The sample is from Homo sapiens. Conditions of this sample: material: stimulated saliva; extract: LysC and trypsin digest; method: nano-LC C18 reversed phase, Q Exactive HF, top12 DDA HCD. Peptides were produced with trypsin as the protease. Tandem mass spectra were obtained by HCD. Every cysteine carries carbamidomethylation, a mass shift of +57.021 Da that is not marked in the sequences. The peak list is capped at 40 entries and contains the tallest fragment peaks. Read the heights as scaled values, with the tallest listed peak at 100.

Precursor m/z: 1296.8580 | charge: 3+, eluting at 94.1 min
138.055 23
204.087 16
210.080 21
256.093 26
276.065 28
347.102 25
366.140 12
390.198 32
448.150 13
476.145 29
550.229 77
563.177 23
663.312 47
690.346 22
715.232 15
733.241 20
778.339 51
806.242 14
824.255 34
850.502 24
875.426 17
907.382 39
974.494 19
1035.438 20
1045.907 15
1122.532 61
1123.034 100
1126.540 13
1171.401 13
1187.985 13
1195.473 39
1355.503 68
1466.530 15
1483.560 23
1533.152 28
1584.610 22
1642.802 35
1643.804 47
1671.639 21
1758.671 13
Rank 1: DCAESCTPSYTLQGQVSSGTSSTQCCQEDLCNEK selected as M+1 - 90%
Modified residues: only the fixed ones
Explained intensity: 59%
From protein: Lymphocyte antigen 6D (LY6D, Q14210)
Taxon: Homo sapiens
Measured neutral mass: 3887.552 Da (M+1 peak)
Order not fixed by the main ion series: D1-C2, C6-T7, P8-Y10, T11-Q13, G14-V16, S17-T20, N32-K34
Fragment ions:
138.055 23 ?
204.087 16 ?
210.080 21 ?
256.093 26 ?
276.065 28 b2
347.102 25 b3
366.140 12 ?
390.198 32 y3
448.150 13 a4
476.145 29 b4
550.229 77 y4
563.177 23 b5
663.312 47 y5
690.346 22 internal PSYTLQ
715.232 15 ?
733.241 20 ?
778.339 51 y6
806.242 14 b7-18
824.255 34 b7
850.502 24 ?
875.426 17 ?
907.382 39 y7
974.494 19 ?
1035.438 20 y8
1045.907 15 y18^2
1122.532 61 ?
1123.034 100 ?
1126.540 13 ?
1171.401 13 b10
1187.985 13 y21^2
1195.473 39 y9
1355.503 68 y10
1466.530 15 y11-17
1483.560 23 y11
1533.152 28 ?
1584.610 22 y12
1642.802 35 ?
1643.804 47 ?
1671.639 21 y13
1758.671 13 y14